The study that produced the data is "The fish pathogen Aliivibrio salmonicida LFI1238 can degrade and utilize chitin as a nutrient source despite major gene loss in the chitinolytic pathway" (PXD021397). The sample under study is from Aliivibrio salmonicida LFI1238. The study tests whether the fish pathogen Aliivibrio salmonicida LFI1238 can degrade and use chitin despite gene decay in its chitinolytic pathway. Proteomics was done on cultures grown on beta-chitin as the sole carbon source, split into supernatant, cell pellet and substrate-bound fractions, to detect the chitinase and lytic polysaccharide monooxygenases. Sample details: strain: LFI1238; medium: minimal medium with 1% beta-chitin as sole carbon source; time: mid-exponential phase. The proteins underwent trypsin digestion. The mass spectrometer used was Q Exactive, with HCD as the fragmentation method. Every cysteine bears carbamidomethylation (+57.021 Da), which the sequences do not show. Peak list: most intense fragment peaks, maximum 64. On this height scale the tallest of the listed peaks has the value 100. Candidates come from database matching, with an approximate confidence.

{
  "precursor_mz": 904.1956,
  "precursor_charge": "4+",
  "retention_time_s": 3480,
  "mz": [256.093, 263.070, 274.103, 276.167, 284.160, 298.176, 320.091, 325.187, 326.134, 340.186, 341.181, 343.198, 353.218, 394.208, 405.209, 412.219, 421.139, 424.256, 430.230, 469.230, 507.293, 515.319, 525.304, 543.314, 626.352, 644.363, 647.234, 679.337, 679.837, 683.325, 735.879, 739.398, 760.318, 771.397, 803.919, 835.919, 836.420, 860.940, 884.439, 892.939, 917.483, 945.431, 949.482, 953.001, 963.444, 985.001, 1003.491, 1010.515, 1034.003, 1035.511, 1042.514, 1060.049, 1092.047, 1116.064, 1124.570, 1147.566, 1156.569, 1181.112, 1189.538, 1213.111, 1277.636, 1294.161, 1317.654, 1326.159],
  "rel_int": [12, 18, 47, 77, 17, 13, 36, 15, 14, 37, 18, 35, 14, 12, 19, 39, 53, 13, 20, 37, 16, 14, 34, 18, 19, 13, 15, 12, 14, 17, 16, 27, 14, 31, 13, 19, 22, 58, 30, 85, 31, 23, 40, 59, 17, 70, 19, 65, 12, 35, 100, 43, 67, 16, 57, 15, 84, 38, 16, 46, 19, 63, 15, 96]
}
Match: GIATSLTGDM[Oxidation]PEIEVDAINEALQALHM[Oxidation]RAEETR
Assignment confidence: confident, 99%
Modifications: oxidation on M10 and oxidation on M27
Monoisotopic mass: 3612.7400 Da
Precursor error: +3.7 ppm
Matched intensity: 90%
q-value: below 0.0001
Source protein: Peptidyl-prolyl cis-trans isomerase (fklB, B6ELM8)
Protein positions: 41-73
Species: Aliivibrio salmonicida
Order not shown by the fragments: G1-T4, G8-M10, Q23-E30, T32-R33
Ion assignments: 256.093: int. TGD-H2O, 263.070: int. DM[Oxidation], 274.103: int. TGD, 276.167: y2, 320.091: int. GDM[Oxidation], 325.187: b4-H2O, 340.186: int. PEI, 343.198: b4, 405.209: y3, 412.219: b5-H2O, 421.139: int. TGDM[Oxidation], 430.230: b5, 469.230: int. PEIE, 515.319: a6, 525.304: b6-H2O, 543.314: b6, 626.352: b7-H2O, 644.363: b7, 679.337: y11(2+), 679.837: y11(2+) 13C, 683.325: int. PEIEVD, 735.879: y12(2+), 739.398: y13-CH4SO(2+), 771.397: y13(2+), 803.919: y14-CH4SO(2+), 835.919: y14(2+), 836.420: y14(2+) 13C, 860.940: y15-CH4SO(2+), 884.439: y23(3+), 892.939: y15(2+), 917.483: y16-CH4SO(2+), 945.431: b10-H2O, 949.482: y16(2+), 953.001: y17-CH4SO(2+), 963.444: b10, 985.001: y17(2+), 1010.515: y18-CH4SO(2+), 1034.003: y18-NH3(2+), 1042.514: y18(2+), 1060.049: y19-CH4SO(2+), 1092.047: y19(2+), 1124.570: y20-CH4SO(2+), 1147.566: y20-H2O(2+), 1156.569: y20(2+), 1181.112: y21-CH4SO(2+), 1189.538: b12, 1213.111: y21(2+), 1277.636: y22(2+), 1294.161: y23-CH4SO(2+), 1317.654: y23-NH3(2+), 1326.159: y23(2+)